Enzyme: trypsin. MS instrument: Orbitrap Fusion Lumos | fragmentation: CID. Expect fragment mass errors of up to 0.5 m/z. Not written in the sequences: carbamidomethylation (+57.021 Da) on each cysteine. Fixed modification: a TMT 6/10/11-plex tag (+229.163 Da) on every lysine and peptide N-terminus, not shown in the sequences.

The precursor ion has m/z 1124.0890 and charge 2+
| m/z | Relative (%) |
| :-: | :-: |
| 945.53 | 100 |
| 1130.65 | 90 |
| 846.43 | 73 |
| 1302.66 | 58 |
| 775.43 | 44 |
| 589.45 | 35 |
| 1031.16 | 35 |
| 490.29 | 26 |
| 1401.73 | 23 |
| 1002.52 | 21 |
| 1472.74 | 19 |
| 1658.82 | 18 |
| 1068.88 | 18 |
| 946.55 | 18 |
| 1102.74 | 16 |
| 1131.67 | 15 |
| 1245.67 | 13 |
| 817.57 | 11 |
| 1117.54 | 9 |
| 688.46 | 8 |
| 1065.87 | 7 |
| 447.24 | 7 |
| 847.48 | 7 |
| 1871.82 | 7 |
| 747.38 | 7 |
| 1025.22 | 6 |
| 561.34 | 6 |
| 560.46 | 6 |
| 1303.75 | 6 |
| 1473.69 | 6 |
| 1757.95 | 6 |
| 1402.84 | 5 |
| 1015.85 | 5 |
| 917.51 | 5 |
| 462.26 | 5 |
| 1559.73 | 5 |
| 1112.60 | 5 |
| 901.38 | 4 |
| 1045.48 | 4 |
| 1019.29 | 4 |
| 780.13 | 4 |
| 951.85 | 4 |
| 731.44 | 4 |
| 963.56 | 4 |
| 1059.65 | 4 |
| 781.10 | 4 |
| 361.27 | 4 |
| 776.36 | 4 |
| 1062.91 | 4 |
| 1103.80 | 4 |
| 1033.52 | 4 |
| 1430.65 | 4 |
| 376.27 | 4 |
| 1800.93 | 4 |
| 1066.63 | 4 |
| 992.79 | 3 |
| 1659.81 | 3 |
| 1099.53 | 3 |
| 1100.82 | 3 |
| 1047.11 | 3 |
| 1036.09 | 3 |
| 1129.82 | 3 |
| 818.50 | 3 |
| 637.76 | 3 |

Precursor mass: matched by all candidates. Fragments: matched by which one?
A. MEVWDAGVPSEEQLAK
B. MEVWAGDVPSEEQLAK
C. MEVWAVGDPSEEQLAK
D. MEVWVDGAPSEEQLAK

Answer: C

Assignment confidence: near certain
Assignments: {"y1": 376.27, "y2": 447.24, "y3": 560.46, "y4": 688.46, "y5": 817.57, "y6": 946.55, "y7": 1033.52, "y8": 1130.65, "y9": 1245.67, "y10": 1302.66, "y11": 1401.73, "y12": 1472.74, "y13": 1658.82, "y14": 1757.95, "b1": 361.27, "b2": 490.29, "b3": 589.45, "b4": 775.43, "b5": 846.43, "b6": 945.53, "b7": 1002.52, "b8": 1117.54, "b11": 1430.65, "b12": 1559.73, "b14": 1800.93, "b15": 1871.82, "y8-H2O": 1112.60, "b8-H2O": 1099.53, "a2": 462.26, "a3": 561.34, "a4": 747.38, "a6": 917.51, "b4 isotope": 776.36, "b5 isotope": 847.48, "y8 isotope": 1131.67, "y10 isotope": 1303.75, "y11 isotope": 1402.84, "y12 isotope": 1473.69}